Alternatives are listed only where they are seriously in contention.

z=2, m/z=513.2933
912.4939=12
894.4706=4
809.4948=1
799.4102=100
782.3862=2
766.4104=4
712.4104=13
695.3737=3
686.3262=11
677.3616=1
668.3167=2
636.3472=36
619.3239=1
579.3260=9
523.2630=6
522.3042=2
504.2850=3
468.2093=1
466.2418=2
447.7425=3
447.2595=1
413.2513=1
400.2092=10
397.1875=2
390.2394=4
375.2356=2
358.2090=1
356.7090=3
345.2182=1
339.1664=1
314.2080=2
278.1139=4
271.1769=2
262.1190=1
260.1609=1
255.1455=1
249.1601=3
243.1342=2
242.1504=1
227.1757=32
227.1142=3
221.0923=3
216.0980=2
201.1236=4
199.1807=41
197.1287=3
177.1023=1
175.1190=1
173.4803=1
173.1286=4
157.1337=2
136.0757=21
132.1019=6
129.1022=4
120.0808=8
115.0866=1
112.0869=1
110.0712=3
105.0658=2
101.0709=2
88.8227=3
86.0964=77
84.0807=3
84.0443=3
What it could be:
- ILYGGFSRL (confidence 0.99)
PTMs: none; Elemental formula: C49H76N12O12; Calculated monoisotopic mass: 1024.5706 Da; Precursor error: +1.4 ppm; Intensity explained: 77%; Taxon: Homo sapiens
Peak assignments: {"132.1019": "y1", "375.2356": "y3", "522.3042": "y4", "579.3260": "y5", "636.3472": "y6", "799.4102": "y7", "400.2092": "y7(2+)", "912.4939": "y8", "227.1757": "b2", "390.2394": "b3", "447.2595": "b4", "504.2850": "b5", "447.7425": "b8(2+)", "271.1769": "y2-17", "358.2090": "y3-17", "619.3239": "y6-17", "782.3862": "y7-17", "199.1807": "a2", "221.0923": "int(YG)", "262.1190": "int(GGF)", "278.1139": "int(YGG)", "86.0964": "immonium L/I", "112.0869": "immonium R-17", "120.0808": "immonium F", "136.0757": "immonium Y"}

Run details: Sample species: Homo sapiens. Sample details: run type: fraction series; strain: SK-N-MC expressing HLA-A*02:01; material: cells; health: Ewing sarcoma; treatment: interferon gamma; dose: 100 IU/mL; time: 24 h; extract: HLA class I peptides (bb7.2 immunoprecipitation); fraction: 5. Undigested sample; no protease applied. Tandem mass spectra were obtained on Orbitrap Fusion by means of HCD fragmentation.